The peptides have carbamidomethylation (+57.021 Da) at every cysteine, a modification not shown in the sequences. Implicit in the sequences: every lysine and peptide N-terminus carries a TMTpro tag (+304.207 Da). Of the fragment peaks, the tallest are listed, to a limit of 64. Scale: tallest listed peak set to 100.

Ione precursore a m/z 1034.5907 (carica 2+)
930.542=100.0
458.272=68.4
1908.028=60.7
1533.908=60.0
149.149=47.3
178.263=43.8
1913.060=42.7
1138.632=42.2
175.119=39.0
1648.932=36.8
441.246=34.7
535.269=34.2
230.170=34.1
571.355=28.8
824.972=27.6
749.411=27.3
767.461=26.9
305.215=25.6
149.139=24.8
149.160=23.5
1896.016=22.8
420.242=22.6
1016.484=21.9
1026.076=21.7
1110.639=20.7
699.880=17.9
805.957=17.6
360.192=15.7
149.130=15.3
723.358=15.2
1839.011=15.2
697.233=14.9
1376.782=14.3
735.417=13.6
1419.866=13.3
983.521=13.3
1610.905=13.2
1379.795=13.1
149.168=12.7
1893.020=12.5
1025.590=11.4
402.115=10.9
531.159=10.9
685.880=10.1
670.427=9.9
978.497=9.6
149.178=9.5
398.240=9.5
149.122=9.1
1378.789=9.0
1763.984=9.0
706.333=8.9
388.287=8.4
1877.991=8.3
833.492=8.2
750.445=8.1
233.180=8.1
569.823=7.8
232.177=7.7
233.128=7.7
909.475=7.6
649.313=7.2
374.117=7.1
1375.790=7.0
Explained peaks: y1 +R 175.12, y4 +PSV 458.27, y5 +L 571.36, y6 +V 670.43, y7 +Y 833.49, y8 +P 930.54, y10 +GK 1419.87, y11 +N 1533.91, y11^2 767.46, y12 +D 1648.93, y12^2 824.97, b1 +D 420.24, b2 +D 535.27, b3 +N 649.31, b4 +G 706.33, b5 +K 1138.63, b7^2 +PY 699.88, b8^2 +V 749.41, b9 +L 1610.91, b9^2 805.96, y4-17 441.25, a5 1110.64, p-18^2 1025.59, p-17^2 1026.08, int. PYV 360.19, int. GKPY 750.45, whole tag 305.22
Top hit: DDNGKPYVLPSVR
Confidence in the match: 99%
Competing matches: nothing close
Molecular formula: C80[13C]14H152N20[15N]4O27 | Calculated monoisotopic mass: 2067.1610 Da | Organism: Mus musculus | Observed mass: 2067.167 Da | Order taken from the database: P10-V12

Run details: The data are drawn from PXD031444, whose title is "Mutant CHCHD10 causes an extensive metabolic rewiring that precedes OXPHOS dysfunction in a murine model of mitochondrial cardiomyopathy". Sample origin: Mus musculus. Heart tissue was minced, homogenized and lysed in 9 M urea, 50 mM Tris pH 8 with phosphatase and protease inhibitors. LC-MS/MS was run on an Orbitrap Fusion Lumos. Recorded for this sample: material: heart. The digesting enzyme was trypsin. Data were collected with HCD fragmentation on Orbitrap Fusion Lumos.